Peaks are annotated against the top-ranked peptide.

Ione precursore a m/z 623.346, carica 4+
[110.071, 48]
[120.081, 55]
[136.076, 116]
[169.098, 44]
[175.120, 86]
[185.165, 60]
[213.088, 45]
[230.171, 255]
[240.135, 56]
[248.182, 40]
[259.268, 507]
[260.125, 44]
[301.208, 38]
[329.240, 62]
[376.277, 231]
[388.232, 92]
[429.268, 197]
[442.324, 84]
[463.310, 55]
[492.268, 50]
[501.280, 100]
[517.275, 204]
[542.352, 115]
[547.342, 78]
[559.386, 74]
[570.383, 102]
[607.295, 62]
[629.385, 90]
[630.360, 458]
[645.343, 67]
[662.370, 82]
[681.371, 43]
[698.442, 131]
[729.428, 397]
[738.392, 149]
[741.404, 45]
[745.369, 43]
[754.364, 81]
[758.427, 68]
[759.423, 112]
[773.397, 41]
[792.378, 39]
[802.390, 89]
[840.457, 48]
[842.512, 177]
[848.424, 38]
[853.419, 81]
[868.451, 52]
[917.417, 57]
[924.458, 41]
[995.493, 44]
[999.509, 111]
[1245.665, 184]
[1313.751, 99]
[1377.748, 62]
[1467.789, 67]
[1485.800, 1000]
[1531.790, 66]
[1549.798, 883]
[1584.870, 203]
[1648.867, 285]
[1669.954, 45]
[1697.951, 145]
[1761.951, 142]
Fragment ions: y1 +R = 175.120 | y3 +NV = 388.232 | y4 +E = 517.275 | y5 +L = 630.360 | y6 +V = 729.428 | y7 +L = 842.512 | b1 +(+229.16)-A = 301.208 | b2 +Q = 429.268 | b3 +I = 542.352 | b4 +S = 629.385 | b5 +E = 758.427 | b8 +M(+15.99)K(+229.16)D = 1377.748 | b10 +GD = 1549.798 | b11 +V = 1648.867 | b12 +L = 1761.951 | b5-NH3 = 741.404 | b8-CH4SO = 1313.751 | b10-CH4SO = 1485.800 | b10-H2O = 1531.790 | b11-CH4SO = 1584.870 | b12-CH4SO = 1697.951 | int K(+229.16)DGD = 645.343 | whole tag = 230.171
ID: (+229.16)-AQISEM(+15.99)K(+229.16)DGDVLVLENVR
Confidence: confident
Calculated mass: 2489.3565 Da
Share of listed intensity explained: 60%
Bonds covered: 13 of 17
Order not fixed by the main ion series: M6-D8, G9-D10, N16-V17

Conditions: Taxonomy: Bacillus subtilis PY79. Protein digestion was performed with trypsin. The instrument used was Orbitrap Fusion.